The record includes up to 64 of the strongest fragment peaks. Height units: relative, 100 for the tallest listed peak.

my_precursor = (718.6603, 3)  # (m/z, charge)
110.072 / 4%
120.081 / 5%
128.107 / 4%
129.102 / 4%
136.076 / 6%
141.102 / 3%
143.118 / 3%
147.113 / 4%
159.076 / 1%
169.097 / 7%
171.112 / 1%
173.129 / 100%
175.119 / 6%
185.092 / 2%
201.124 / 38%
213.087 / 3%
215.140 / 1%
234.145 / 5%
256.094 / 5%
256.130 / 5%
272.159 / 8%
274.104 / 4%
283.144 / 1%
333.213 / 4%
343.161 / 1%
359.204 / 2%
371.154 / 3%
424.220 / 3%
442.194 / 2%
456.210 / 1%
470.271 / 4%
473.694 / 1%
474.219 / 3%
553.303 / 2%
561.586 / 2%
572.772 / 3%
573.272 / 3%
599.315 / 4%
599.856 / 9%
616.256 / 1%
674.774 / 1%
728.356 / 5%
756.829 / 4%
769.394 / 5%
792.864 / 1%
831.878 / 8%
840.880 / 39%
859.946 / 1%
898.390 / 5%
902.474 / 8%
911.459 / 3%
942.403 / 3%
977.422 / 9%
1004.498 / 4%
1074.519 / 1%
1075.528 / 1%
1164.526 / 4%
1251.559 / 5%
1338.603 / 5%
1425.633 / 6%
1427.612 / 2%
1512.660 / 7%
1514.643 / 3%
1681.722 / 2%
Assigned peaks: 147.11 y1 +K; 234.15 y2 +S; 333.21 y3 +V; 470.27 y4 +H; 599.32 y5 +E; 728.36 y6 +E; 1004.50 y8 +YL; 1164.53 y9 +C[Carbamidomethyl]; 1251.56 y10 +S; 1338.60 y11 +S; 1425.63 y12 +S; 1512.66 y13 +S; 756.83 y13^2; 840.88 y15^2 +PA; 898.39 y16^2 +D; 977.42 y18^2 +AS; 201.12 b2 +SI; 272.16 b3 +A; 474.22 b5 +SD; 129.10 y1-H2O; 831.88 y15-H2O^2; 456.21 b5-H2O; 173.13 a2; 141.10 internal-PA-CO; 159.08 internal-AS; 169.10 internal-PA; 185.09 internal-DP-CO; 213.09 internal-DP; 256.09 internal-ASD-H2O; 256.13 internal-PAS; 274.10 internal-ASD; 343.16 internal-PASS; 371.15 internal-ASDP; 110.07 imm. H; 136.08 imm. Y
Best candidate: SIASDPASSSSC[Carbamidomethyl]YLEEHVSK
Estimated probability: 99%
Mods: carbamidomethylation on C12
Monoisotopic mass: 2152.9583 Da
Precursor mass error: +0.4 ppm
Explained intensity: 80%
Cleavages seen: 16 of 19
Species: Homo sapiens
Observed mass: 2152.959 Da

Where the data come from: Derived from Homo sapiens. Conditions of this sample: method: Q Exactive, LC-MS/MS. The technique used to fragment the peptides was HCD.